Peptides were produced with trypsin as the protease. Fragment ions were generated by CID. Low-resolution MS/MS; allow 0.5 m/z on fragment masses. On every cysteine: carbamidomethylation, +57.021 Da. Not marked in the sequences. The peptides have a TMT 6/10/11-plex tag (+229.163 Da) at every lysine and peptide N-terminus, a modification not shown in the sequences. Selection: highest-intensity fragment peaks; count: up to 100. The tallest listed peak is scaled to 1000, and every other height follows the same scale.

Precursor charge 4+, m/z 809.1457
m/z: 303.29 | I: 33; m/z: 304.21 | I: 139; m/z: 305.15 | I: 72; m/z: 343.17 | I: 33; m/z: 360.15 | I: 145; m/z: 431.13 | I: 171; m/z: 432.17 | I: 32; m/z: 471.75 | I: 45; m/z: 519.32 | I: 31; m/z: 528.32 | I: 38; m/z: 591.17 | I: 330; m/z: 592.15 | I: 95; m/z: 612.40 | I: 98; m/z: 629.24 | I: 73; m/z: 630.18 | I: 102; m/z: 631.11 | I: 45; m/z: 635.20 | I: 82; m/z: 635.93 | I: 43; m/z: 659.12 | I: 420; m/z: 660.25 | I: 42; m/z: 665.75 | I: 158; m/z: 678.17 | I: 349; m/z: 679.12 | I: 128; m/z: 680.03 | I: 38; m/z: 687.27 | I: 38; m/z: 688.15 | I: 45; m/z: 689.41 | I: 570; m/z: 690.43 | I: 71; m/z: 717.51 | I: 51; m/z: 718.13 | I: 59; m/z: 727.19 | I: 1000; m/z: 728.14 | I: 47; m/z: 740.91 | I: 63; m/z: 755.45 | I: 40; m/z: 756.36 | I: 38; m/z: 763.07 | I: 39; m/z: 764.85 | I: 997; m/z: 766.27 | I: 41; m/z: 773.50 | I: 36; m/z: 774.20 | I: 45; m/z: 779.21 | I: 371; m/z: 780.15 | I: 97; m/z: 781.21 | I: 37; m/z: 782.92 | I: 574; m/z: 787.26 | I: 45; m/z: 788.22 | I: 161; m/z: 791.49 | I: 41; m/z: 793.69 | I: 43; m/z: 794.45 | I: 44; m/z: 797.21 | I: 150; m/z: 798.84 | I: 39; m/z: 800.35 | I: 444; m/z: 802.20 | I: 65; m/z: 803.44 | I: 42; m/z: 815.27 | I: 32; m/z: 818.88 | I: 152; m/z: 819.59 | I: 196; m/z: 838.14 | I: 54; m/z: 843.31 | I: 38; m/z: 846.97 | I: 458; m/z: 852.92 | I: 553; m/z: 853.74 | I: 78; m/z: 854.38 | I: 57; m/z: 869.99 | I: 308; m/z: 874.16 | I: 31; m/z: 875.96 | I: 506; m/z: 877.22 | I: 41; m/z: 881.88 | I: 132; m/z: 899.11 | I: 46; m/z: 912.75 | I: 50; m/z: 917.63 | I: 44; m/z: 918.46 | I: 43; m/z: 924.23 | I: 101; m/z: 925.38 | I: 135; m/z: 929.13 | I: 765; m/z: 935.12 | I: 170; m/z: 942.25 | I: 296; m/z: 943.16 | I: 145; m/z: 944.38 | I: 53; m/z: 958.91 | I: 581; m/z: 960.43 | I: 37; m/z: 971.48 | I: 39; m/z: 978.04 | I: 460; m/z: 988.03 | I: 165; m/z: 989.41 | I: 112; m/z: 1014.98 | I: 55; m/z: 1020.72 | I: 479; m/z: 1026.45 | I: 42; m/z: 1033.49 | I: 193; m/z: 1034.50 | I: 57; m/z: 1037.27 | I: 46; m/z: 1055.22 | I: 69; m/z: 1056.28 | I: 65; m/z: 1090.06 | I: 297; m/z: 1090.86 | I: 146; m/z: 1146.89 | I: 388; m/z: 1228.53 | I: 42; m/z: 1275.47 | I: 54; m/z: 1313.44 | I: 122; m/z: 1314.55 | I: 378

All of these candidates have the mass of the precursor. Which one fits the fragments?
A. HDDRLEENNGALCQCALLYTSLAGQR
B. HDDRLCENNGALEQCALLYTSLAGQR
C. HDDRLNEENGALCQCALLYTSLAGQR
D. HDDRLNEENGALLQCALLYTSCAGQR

Option: D; peptide: HDDRLNEENGALLQCALLYTSCAGQR.

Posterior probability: 0.98
Peak annotations: 360.15 [y3], 431.13 [y4], 432.17 [y4 M+1], 591.17 [y5], 592.15 [y5 M+1], 612.40 [b14+++], 665.75 [b15+++], 678.17 [y6], 679.12 [y6 M+1], 689.41 [b16+++], 727.19 [b17+++], 764.85 [y13++ or b18+++], 779.21 [y7], 780.15 [y7 M+1], 797.21 [b12++], 852.92 [b20+++], 881.88 [b21+++], 924.23 [y8-H2O], 925.38 [y8-NH3], 935.12 [b22+++], 942.25 [y8], 943.16 [y8 M+1], 958.91 [b23+++], 978.04 [b24+++], 1020.72 [b25+++], 1033.49 [b16++], 1090.06 [b17++], 1146.89 [b18++]